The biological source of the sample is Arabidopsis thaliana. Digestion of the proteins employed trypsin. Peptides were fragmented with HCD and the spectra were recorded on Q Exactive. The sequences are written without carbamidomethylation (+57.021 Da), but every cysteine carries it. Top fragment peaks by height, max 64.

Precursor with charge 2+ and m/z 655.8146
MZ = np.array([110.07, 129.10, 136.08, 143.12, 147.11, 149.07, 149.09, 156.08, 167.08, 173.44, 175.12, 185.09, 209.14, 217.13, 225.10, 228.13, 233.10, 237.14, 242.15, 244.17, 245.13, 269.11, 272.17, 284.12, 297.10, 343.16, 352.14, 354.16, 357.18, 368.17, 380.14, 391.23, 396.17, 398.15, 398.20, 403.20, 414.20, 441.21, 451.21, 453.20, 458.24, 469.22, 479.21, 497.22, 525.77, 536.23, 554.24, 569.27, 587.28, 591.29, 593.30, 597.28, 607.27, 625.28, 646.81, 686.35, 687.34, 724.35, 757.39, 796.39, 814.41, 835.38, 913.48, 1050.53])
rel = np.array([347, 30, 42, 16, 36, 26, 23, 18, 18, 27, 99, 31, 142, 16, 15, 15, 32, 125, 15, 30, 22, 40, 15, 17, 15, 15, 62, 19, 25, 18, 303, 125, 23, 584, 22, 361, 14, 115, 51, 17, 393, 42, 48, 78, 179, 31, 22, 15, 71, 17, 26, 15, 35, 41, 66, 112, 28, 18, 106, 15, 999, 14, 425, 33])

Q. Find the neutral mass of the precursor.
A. 1309.615 Da, found by subtracting 1.00728 from the m/z and multiplying the difference by 2.

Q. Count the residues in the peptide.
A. It contains 12 residues.

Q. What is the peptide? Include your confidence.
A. EMHVGAVEPGER
Probability: 0.99
Other possibilities: -

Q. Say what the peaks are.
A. y1 +R = 175.12; y4 +PGE = 458.24; y5 +E = 587.28; y6 +V = 686.35; y7 +A = 757.39; y8 +G = 814.41; y9 +V = 913.48; y10 +H = 1050.53; y10^2 = 525.77; y11^2 +M = 591.29; b3 +EMH = 398.15; b4 +V = 497.22; b5 +G = 554.24; b6 +A = 625.28; b7 +V = 724.35; y4-NH3 = 441.21; y5-H2O = 569.27; y8-H2O = 796.39; b3-H2O = 380.14; b4-H2O = 479.21; b5-H2O = 536.23; b6-H2O = 607.27; b8-H2O = 835.38; a2 = 233.10; a4 = 469.22; a6 = 597.28; p-H2O^2 = 646.81; int HV-CO = 209.14; int VGA = 228.13; int HV = 237.14; int MH = 269.11; int EPG = 284.12; int GAVE = 357.18; int MHV = 368.17; immonium H = 110.07

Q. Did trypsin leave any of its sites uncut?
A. The peptide contains none.

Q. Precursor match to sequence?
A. The computed m/z is 655.8115; the error is therefore +4.7 ppm.